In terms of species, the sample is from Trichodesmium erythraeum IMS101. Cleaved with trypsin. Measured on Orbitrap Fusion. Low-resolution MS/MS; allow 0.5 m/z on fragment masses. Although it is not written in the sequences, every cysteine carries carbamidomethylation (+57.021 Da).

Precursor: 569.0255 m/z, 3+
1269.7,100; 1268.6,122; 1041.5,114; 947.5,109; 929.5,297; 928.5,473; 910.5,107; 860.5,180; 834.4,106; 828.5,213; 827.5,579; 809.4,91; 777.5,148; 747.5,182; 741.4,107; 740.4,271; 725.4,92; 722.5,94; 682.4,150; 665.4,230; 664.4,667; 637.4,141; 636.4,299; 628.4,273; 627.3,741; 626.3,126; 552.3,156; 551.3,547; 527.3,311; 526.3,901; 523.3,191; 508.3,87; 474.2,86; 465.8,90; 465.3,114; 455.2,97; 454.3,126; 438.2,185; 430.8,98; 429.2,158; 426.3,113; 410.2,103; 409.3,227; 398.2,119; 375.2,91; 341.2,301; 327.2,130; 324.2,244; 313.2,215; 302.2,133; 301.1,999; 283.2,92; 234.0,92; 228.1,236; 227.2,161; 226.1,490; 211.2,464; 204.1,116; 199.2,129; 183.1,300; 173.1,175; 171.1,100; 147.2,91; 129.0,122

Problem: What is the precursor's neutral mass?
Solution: 1704.055 Da = 3 × (m/z − 1.00728).

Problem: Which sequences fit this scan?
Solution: {"IPLIGGLLTSLTPKPGK": "99%"}

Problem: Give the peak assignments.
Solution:
y1	147.2
a2	183.1
y2	204.1
b2	211.2
y3-H2O	283.2
y3	301.1
b3	324.2
a4	409.3
y4	429.2
b9-H2O++	430.8
y9++	465.3
y5-H2O	508.3
a6	523.3
y5	526.3
y5 isotope	527.3
b6	551.3
b6 isotope	552.3
y6	627.3
y6 isotope	628.4
a7	636.4
b7	664.4
b7 isotope	665.4
y7-H2O	722.5
y7	740.4
y7 isotope	741.4
b8	777.5
y8-H2O	809.4
y8	827.5
y8 isotope	828.5
b9-H2O	860.5
y9-H2O	910.5
y9	928.5
y9 isotope	929.5
y10	1041.5
y13	1268.6
y13 isotope	1269.7

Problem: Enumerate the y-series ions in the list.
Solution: y1, y2, y3, y4, y5, y6, y7, y8, y9, y10 and y13.

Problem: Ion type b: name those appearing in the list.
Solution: b2, b3, b6, b7 and b8.

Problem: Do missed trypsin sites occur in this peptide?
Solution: The peptide contains none.

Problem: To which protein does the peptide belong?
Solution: Uncharacterized protein (Tery_1809, Q114K8), residues 103 to 119.